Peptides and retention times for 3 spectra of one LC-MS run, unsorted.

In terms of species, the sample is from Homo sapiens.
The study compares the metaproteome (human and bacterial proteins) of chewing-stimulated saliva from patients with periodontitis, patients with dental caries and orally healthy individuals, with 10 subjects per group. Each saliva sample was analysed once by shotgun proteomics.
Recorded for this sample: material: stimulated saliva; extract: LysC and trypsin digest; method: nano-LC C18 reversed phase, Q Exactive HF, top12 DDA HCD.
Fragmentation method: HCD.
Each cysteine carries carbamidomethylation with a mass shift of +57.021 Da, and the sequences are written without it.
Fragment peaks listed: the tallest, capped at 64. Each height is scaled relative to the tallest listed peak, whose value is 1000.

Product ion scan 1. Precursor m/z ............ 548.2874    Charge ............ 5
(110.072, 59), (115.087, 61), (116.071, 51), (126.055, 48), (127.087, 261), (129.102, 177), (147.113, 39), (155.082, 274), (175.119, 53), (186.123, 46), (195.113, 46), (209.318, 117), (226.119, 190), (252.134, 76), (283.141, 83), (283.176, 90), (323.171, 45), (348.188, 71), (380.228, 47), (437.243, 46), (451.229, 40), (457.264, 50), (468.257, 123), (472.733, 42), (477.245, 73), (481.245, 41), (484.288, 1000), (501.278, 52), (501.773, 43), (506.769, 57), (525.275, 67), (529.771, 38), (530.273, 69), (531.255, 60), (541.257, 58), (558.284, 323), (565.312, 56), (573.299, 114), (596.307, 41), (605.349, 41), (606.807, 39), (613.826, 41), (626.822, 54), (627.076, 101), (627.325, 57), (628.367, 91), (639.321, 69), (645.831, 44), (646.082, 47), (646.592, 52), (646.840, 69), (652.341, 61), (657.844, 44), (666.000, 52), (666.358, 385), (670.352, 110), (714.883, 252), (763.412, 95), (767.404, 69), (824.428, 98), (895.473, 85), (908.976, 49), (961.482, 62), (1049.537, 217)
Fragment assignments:
m/z 666.358: y14++
m/z 558.284: b12++
m/z 155.082: b2
m/z 127.087: a2
m/z 714.883: y15++
m/z 1049.537: y11
m/z 226.119: int PQ
m/z 129.102: y1-H2O
m/z 468.257: int NKPQ
m/z 573.299: y6
m/z 670.352: y7
m/z 824.428: y9
m/z 763.412: y16++
m/z 283.176: int PGK
m/z 895.473: y19-H2O++
m/z 283.141: int PQG
m/z 252.134: b3
m/z 477.245: b5
m/z 348.188: y4
m/z 767.404: y8
m/z 525.275: y11++
m/z 652.341: y7-H2O
m/z 565.312: int PGKPQG
m/z 380.228: int PPGK
m/z 195.113: int PP
m/z 186.123: int GK
m/z 323.171: int PPQ
m/z 657.844: y14-NH3++
m/z 606.807: b13++
m/z 147.113: y1
m/z 529.771: b11++
Best candidate: GPPPQGGNKPQGPPPPGKPQGPPPQGGSK
Confidence: 0.90
RT: 42.6 min

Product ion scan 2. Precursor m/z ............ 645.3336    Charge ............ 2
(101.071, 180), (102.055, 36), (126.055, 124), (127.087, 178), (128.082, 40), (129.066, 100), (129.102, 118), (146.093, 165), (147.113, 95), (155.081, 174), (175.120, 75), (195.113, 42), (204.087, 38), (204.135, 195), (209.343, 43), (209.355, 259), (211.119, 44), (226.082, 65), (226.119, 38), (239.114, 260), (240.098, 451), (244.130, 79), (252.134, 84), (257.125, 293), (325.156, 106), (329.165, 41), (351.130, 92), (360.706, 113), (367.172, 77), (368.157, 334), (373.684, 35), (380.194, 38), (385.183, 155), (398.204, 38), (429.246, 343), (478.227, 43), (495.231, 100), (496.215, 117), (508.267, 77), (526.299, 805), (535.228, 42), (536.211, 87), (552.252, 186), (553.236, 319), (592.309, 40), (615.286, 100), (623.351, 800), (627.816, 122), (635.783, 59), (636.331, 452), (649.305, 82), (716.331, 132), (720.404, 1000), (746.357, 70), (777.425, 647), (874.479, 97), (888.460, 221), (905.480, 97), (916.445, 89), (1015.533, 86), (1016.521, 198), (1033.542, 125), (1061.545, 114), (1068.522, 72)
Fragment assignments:
m/z 720.404: y7
m/z 526.299: y5
m/z 623.351: y6
m/z 777.425: y8
m/z 636.331: precursor-H2O++
m/z 240.098: b2-NH3
m/z 429.246: y4
m/z 368.157: b3-NH3
m/z 553.236: b5-NH3
m/z 257.125: b2
m/z 239.114: b2-H2O
m/z 888.460: y9-NH3
m/z 1016.521: y10-NH3
m/z 204.135: y2
m/z 552.252: b5-H2O
m/z 101.071: a1
m/z 127.087: int GP-CO
m/z 155.081: int GP
m/z 385.183: b3
m/z 1033.542: y10
m/z 129.102: y1-H2O
m/z 496.215: b4-NH3
m/z 360.706: y7++
m/z 495.231: b4-H2O
m/z 905.480: y9
m/z 147.113: y1
m/z 252.134: int GPP
m/z 649.305: b6-H2O
m/z 367.172: b3-H2O
m/z 1068.522: b10-H2O
m/z 746.357: b7-H2O
m/z 195.113: int PP
m/z 380.194: int QGPP
m/z 226.119: int PQ
Best candidate: QQQQGPPPPQGK
Confidence: 0.99
RT: 25.3 min

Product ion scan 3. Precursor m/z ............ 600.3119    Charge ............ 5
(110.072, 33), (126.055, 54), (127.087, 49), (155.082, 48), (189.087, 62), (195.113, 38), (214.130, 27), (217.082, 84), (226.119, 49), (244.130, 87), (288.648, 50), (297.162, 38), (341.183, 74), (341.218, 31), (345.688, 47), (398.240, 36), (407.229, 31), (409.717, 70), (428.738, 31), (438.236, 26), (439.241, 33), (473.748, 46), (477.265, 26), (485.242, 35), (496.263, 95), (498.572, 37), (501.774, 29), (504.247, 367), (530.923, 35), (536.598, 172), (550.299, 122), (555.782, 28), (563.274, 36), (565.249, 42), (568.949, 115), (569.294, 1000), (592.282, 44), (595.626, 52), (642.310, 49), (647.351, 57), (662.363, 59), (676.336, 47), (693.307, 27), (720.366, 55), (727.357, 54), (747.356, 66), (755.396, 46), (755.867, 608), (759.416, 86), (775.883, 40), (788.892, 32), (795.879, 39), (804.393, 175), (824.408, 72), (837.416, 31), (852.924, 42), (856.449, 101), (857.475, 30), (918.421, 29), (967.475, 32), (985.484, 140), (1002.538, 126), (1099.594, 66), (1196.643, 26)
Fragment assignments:
m/z 755.867: b15++
m/z 504.247: b15+++
m/z 804.393: b16++
m/z 536.598: b16+++
m/z 1002.538: y10
m/z 550.299: y11++
m/z 568.949: b17+++
m/z 496.263: b5
m/z 244.130: y2
m/z 341.183: y3
m/z 409.717: b8++
m/z 1099.594: y11
m/z 747.356: b15-NH3++
m/z 647.351: y13++
m/z 720.366: y7
m/z 727.357: b14++
m/z 288.648: b6-NH3++
m/z 127.087: int GP-CO
m/z 226.119: y2-H2O
m/z 155.082: int GP
m/z 345.688: b7++
m/z 473.748: b9++
m/z 852.924: b17++
m/z 795.879: b16-NH3++
m/z 195.113: int PP
m/z 297.162: b6++
m/z 485.242: b14+++
m/z 110.072: imm(H)
m/z 439.241: b4
m/z 501.774: y10++
m/z 214.130: b2
m/z 438.236: y4
m/z 1196.643: y12
Best candidate: GRPQGPPQQGGHQQGPPPPPPGKPQGPPPQ
Confidence: 0.99
RT: 51.3 min